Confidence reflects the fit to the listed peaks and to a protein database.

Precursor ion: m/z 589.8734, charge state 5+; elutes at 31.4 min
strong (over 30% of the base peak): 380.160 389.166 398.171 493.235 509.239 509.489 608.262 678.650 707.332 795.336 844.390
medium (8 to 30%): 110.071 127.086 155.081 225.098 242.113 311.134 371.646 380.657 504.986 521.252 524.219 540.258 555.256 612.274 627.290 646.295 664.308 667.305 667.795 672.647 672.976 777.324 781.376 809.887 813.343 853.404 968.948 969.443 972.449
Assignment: SHGNQSTTVPGSSSGPLQNHQHVDSSSGR [99%]
Elemental formula: C117H185N43O47 | Share of listed intensity explained: 76% | Protein: AMMECR1-like protein (AMMECR1L, Q6DCA0) | Position in protein: 33-61
Identified fragments: 110.07 imm. H; 127.09 int PG-CO; 155.08 int PG; 225.10 b2; 242.11 int PGS; 389.17 int VDSS; 398.17 b8-H2O++; 493.24 y5; 521.25 y14+++; 524.22 b5; 540.26 y15+++; 555.26 y10++; 608.26 y6; 612.27 y11++; 627.29 y18+++; 646.30 y19+++; 667.31 y12-H2O++; 667.80 y12-NH3++; 678.65 y20+++; 707.33 y7; 781.38 y14++; 795.34 b8-H2O; 809.89 y15++; 813.34 b8; 844.39 y8; 853.40 y16++; 968.95 y19++; 969.44 y19++ isotope; 972.45 y9

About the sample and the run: In terms of species, the sample is from Homo sapiens. The peptide ions were fragmented by HCD.